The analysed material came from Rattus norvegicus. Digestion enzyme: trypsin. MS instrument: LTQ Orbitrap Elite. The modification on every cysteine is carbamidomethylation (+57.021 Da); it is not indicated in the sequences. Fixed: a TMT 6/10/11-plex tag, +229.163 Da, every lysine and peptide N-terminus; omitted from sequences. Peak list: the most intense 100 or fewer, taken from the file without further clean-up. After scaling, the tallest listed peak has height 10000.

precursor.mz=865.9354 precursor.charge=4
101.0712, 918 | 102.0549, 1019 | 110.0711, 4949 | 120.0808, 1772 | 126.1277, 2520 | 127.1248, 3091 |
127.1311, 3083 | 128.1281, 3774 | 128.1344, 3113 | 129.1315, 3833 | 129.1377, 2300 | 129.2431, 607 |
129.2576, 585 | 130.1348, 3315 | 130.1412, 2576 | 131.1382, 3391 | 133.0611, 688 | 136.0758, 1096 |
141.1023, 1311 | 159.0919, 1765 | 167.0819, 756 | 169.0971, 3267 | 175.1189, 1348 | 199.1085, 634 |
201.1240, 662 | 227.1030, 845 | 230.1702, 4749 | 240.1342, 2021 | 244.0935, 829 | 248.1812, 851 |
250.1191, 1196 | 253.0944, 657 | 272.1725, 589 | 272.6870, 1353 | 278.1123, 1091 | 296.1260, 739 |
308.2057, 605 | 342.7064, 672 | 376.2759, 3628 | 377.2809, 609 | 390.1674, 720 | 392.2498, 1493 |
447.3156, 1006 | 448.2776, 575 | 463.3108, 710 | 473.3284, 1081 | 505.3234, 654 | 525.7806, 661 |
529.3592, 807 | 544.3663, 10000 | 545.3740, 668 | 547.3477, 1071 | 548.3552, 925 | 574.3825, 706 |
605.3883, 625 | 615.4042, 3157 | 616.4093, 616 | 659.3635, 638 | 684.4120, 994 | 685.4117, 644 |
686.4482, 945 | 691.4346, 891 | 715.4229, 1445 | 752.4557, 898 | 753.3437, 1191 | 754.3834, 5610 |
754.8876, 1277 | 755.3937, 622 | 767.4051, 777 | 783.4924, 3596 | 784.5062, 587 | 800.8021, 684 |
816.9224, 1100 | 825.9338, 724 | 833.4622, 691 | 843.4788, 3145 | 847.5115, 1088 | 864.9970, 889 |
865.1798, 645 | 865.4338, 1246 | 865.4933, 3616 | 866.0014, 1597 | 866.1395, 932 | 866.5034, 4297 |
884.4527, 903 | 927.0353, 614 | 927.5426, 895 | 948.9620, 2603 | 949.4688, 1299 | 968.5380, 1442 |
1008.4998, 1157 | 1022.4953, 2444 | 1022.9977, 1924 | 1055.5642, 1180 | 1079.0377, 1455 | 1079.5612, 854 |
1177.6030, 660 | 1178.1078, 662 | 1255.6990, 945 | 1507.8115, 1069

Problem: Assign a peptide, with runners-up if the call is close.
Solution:
- LSVGEQPDVTHDPYEFLQS(ph)PEPAAPAK (0.99)

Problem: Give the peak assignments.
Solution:
101.0712  immonium Q
102.0549  immonium E
110.0711  immonium H
120.0808  immonium F
126.1277  reporter ion
127.1248  reporter ion
127.1311  reporter ion
128.1281  reporter ion
128.1344  reporter ion
129.1315  reporter ion
129.1377  reporter ion
130.1348  reporter ion
130.1412  reporter ion
131.1382  reporter ion
136.0758  immonium Y
141.1023  internal PA-CO
169.0971  internal PA
199.1085  internal PE-CO
201.1240  internal VT
227.1030  internal PE
230.1702  whole tag
240.1342  internal PAA
253.0944  internal HD
272.6870  y3^2
308.2057  y4^2
376.2759  y1
377.2809  y1 isotope
390.1674  internal PYE
392.2498  y6^2
447.3156  y2
529.3592  b3
544.3663  y3
545.3740  y3 isotope
615.4042  y4
616.4093  y4 isotope
686.4482  y5
715.4229  b5
754.3834  b12^2
754.8876  b12^2 isotope
755.3937  b12^2 2nd isotope
783.4924  y6
843.4788  b6
884.4527  b14^2
948.9620  b15^2
949.4688  b15^2 isotope
1022.4953  b16^2
1022.9977  b16^2 isotope
1055.5642  b8
1079.0377  b17^2
1177.6030  b19-H3PO4^2
1178.1078  b19-H3PO4^2 isotope
1255.6990  b10

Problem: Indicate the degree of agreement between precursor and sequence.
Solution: The expected m/z is 865.9324, making the error +3.5 ppm.

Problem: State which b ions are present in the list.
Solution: b3, b5, b6, b8, b10, b12, b14, b15, b16 and b17.

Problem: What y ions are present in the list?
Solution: y1, y2, y3, y4, y5 and y6.